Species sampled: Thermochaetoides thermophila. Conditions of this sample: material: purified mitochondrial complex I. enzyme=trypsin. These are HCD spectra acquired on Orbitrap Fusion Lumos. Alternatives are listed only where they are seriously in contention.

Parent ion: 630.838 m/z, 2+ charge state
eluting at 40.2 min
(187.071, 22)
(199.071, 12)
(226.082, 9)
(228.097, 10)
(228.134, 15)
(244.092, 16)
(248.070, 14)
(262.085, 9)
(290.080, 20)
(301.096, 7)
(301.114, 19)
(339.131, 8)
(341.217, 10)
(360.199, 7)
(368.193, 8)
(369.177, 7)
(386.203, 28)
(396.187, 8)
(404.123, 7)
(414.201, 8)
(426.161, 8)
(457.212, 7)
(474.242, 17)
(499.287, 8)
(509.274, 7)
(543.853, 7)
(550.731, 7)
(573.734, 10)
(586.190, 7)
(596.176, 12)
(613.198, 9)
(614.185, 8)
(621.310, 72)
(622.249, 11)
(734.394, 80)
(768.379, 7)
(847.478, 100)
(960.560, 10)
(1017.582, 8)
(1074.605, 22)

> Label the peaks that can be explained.
y3 at 360.199, y4 at 474.242, y5 at 621.310, y6 at 734.394, y7 at 847.478, y8 at 960.560, y9 at 1017.582, y10 at 1074.605, b2 at 187.071, b3 at 244.092, b4 at 301.114, b5 at 414.201, y4-NH3 at 457.212, b3-H2O at 226.082, b5-H2O at 396.187, b6-H2O at 509.274, a5 at 386.203, int(GGI) at 228.134, int(GGIL) at 341.217

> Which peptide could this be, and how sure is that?
GEGGILLFNGQR - secure

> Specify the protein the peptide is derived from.
Fumarate reductase (CTHT_0047930, G0SAV6, Chaetomium thermophilum), residues 336 to 347.

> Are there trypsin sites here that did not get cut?
No, none.